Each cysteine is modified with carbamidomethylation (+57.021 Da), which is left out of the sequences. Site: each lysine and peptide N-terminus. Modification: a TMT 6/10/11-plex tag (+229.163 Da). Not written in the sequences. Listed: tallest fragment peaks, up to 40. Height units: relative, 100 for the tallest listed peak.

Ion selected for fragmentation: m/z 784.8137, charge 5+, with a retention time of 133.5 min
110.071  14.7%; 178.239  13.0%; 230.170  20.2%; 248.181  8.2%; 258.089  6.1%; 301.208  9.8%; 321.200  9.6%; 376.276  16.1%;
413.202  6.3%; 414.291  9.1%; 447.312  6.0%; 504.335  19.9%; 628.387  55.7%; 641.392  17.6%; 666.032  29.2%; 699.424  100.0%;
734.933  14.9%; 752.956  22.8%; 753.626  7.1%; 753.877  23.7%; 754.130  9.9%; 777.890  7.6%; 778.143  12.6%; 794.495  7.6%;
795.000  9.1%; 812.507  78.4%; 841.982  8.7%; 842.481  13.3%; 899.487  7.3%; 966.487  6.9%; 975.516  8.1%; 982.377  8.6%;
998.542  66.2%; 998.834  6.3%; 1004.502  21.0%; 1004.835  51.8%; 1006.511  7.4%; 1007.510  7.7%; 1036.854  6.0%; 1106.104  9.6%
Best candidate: AIVDALPPPCESACTIPTDVDKWFHHQK
Confidence in the match: 90%
Runners-up: none
Error: -1.2 ppm; Explained intensity: 77%; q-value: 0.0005; Order not shown by the fragments: V3-D4, P8-I16, P17-T18, V20-D21, K22-H25
Peak identities: [(110.071, "Imm-H"), (230.170, "intact tag"), (258.089, "internal-PC"), (301.208, "b1"), (321.200, "y3^2+"), (376.276, "y1"), (413.202, "internal-PTDV"), (414.291, "b2"), (504.335, "y2"), (628.387, "b4"), (641.392, "y3"), (666.032, "y12^3+"), (699.424, "b5"), (734.933, "y7^2+"), (794.495, "b6-H2O"), (812.507, "b6"), (841.982, "y9^2+"), (842.481, "y9^2+ iso1"), (899.487, "y10^2+"), (998.542, "y12^2+"), (1004.502, "y21^3+"), (1004.835, "y21^3+ iso1"), (1036.854, "y22^3+")]

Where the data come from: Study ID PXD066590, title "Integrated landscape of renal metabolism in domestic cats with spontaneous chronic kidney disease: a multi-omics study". The sample was taken from Felis catus. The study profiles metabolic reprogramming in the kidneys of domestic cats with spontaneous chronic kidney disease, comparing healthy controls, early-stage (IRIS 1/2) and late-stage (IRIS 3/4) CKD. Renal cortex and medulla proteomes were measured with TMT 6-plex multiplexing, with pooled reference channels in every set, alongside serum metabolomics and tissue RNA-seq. Conditions of this sample: material: kidney medulla. The sample was digested using trypsin. The data come from Orbitrap Fusion Lumos.